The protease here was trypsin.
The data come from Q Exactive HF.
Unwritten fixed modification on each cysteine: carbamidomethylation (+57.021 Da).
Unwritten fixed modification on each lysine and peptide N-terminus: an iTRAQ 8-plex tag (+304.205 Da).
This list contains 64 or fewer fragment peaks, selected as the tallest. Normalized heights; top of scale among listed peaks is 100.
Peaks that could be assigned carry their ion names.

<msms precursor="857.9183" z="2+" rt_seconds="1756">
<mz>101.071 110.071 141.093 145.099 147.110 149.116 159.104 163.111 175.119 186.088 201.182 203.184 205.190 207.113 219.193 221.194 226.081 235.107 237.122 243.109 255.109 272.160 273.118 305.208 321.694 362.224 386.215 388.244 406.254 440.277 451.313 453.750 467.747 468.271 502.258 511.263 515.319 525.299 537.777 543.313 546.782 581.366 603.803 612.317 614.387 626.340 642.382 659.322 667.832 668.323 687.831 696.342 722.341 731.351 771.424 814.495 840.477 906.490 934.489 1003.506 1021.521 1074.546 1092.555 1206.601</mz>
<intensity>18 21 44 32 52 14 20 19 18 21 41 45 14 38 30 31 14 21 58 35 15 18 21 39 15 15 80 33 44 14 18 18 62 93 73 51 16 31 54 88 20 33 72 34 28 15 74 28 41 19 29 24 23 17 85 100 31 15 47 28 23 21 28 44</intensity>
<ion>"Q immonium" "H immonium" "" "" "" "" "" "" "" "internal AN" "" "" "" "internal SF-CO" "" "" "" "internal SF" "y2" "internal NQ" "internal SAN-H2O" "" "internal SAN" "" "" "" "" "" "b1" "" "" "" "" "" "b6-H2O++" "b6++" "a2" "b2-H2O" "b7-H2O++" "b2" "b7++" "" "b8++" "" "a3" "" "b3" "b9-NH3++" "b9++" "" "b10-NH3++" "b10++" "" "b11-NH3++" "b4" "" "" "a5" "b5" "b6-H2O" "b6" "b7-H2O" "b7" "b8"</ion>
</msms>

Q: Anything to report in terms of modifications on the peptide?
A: The answer is no.

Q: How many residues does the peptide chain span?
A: Residues: 13.

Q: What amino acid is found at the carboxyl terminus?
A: Alanine (A).

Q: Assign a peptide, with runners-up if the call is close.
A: THVEYSANQGSFA
Assignment confidence: very strong

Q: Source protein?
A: Beta-1,3-glucan binding protein (C7M84_006199, A0A423TFV7), residues 249 to 261 (shared; other genes: 2).

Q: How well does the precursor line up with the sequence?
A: The calculated m/z comes out at 857.9205, for an error of -2.6 ppm.

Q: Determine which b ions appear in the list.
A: b1, b2, b3, b4, b5, b6, b7, b8, b9 and b10.

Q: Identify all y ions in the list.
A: y2.